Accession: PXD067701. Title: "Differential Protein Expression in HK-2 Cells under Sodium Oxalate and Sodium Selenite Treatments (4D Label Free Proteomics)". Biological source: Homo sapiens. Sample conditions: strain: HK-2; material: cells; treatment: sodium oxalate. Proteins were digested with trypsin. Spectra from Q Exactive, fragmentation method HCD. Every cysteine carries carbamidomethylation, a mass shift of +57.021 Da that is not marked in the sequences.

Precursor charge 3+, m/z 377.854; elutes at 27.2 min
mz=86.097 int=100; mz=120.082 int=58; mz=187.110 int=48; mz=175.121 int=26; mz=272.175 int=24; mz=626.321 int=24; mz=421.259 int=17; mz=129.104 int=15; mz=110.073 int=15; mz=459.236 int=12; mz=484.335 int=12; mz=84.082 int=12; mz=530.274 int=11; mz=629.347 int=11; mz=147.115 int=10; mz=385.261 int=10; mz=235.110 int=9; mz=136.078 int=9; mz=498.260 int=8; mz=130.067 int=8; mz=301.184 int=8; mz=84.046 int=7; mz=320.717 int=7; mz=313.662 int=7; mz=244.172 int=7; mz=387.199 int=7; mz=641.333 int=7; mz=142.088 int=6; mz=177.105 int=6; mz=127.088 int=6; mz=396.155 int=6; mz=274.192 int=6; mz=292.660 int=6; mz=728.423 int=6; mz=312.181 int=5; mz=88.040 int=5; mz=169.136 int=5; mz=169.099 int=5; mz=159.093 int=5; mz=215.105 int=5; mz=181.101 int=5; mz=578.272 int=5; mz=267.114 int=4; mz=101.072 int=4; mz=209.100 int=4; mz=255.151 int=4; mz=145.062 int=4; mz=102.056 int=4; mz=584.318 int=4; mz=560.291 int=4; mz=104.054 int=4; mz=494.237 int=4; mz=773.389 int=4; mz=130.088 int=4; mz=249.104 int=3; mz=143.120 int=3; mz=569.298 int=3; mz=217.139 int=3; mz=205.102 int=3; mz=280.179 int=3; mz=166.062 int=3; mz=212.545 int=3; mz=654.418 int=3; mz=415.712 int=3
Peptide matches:
- DVSGFGAWHR: 0.99
Chemical formula: C51H70N16O14
Monoisotopic mass: 1130.5257 Da
Source protein: Anillin (ANLN, Q9NQW6)
Residues: 995-1004
Measured neutral mass: 1130.540 Da
Termini: one end was not made by the enzyme
Order not fixed by the main ion series: D1-V2
Identified fragments: 120.082 immonium F, 187.110 a2, 175.121 y1, 626.321 y5, 110.073 immonium H, 498.260 y3, 313.662 y5++, 387.199 y6++, 312.181 y2, 88.040 a1, 159.093 immonium W, 215.105 b2, 773.389 y6, 569.298 y4, 415.712 y7++